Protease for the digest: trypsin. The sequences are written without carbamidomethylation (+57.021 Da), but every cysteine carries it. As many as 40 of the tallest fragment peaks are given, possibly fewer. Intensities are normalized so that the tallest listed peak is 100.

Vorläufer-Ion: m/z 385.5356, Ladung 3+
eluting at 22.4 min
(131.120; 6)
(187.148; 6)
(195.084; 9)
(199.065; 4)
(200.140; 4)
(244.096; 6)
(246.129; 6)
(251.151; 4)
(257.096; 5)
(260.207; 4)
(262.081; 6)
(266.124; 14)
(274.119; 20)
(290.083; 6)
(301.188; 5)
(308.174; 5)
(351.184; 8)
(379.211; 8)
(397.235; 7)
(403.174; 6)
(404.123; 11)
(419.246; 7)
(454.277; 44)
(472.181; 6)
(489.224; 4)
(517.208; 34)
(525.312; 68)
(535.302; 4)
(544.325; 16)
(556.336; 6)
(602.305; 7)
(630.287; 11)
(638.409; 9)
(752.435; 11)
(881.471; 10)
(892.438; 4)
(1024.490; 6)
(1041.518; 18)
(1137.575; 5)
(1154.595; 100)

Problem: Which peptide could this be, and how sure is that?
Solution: LCENIAGHLK
Match probability: 0.99

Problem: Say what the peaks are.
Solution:
* 246.129 = a2
* 251.151 = internal-HL
* 266.124 = internal-AGH
* 274.119 = b2
* 404.123 = internal-CEN
* 454.277 = y4
* 517.208 = b4
* 525.312 = y5
* 630.287 = b5
* 638.409 = y6
* 752.435 = y7
* 881.471 = y8
* 1024.490 = y9-17
* 1041.518 = y9
* 1154.595 = precursor

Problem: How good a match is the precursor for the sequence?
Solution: The calculated m/z equals 385.5377; accordingly, the error equals -5.5 ppm.